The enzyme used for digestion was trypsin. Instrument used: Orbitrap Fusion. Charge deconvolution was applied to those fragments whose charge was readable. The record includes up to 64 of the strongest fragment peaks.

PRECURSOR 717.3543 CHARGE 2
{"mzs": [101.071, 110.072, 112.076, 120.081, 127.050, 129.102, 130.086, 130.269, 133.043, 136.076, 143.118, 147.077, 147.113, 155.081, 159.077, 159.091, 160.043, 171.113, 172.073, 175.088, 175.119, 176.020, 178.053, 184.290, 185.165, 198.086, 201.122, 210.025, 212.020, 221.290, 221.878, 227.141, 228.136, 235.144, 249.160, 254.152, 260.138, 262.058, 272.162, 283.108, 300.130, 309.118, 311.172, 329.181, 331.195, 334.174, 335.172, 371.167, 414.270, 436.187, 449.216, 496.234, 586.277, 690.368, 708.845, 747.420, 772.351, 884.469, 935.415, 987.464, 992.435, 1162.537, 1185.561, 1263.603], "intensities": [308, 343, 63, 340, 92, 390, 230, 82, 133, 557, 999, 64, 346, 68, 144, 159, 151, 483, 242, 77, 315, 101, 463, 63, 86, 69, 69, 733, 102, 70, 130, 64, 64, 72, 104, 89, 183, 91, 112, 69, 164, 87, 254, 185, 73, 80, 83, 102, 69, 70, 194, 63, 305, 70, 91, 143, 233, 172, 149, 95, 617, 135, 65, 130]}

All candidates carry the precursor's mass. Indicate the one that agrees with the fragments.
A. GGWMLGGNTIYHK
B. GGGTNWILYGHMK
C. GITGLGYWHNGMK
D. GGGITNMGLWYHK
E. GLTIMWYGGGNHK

GITGLGYWHNGMK, option C. Matched b and y ions by option: 2 for A, 2 for B, 12 for C, 3 for D and 5 for E.

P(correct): 99%
Peak annotations: 147.113: y1 | 335.172: y3 | 449.216: y4 | 586.277: y5 | 772.351: y6 | 935.415: y7 | 992.435: y8 | 1162.537: y10 | 1263.603: y11 | 171.113: b2 | 272.162: b3 | 329.181: b4 | 129.102: y1-H2O | 130.086: y1-NH3 | 254.152: b3-H2O | 311.172: b4-H2O | 143.118: a2 | 708.845: precursor-NH3^2 | 159.077: internal-TG | 172.073: internal-NG | 334.174: internal-LGY | 110.072: imm. H | 136.076: imm. Y | 159.091: imm. W